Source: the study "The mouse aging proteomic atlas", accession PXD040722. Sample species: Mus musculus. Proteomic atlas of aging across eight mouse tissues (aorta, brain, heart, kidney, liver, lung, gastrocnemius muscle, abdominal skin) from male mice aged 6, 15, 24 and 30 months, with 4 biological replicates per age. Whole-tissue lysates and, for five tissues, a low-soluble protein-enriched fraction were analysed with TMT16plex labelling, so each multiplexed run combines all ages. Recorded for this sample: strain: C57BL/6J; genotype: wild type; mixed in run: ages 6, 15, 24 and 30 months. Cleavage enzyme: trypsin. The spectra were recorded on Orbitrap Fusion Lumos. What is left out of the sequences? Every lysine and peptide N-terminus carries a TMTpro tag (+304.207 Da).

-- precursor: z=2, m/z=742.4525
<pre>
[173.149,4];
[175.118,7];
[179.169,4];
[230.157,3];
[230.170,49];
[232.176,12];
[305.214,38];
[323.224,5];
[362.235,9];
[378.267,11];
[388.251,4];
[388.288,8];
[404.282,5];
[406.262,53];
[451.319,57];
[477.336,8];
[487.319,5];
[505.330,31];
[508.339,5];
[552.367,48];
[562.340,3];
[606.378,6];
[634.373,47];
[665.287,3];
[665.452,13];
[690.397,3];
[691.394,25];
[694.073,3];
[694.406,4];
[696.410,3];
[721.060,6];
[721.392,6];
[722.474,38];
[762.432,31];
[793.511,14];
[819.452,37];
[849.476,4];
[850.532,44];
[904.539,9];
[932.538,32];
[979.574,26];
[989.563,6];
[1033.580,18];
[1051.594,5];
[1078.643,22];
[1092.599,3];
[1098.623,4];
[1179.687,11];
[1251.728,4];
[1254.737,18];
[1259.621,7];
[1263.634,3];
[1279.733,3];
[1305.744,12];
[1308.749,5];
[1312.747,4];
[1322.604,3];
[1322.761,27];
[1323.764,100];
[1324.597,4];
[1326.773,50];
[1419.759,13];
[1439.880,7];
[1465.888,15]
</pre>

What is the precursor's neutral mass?
It comes to 1482.890 Da, via (m/z − 1.00728) × 2.

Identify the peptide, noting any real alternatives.
1. TVEGAGLTK, 0.99

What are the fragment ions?
451.32 y1, 552.37 y2, 665.45 y3, 722.47 y4, 793.51 y5, 850.53 y6, 979.57 y7, 1078.64 y8, 406.26 b1, 505.33 b2, 634.37 b3, 691.39 b4, 762.43 b5, 819.45 b6, 932.54 b7, 1033.58 b8, 388.25 y5-H2O++, 487.32 b2-H2O, 378.27 a1, 477.34 a2, 606.38 a3, 904.54 a7, 305.21 cleaved tag

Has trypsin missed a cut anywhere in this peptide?
No.

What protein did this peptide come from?
Protein-glutamine gamma-glutamyltransferase 2 (Tgm2, P21981), residues 622 to 630.

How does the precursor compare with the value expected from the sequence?
The m/z calculates to 742.4524, so the error is +0.1 ppm.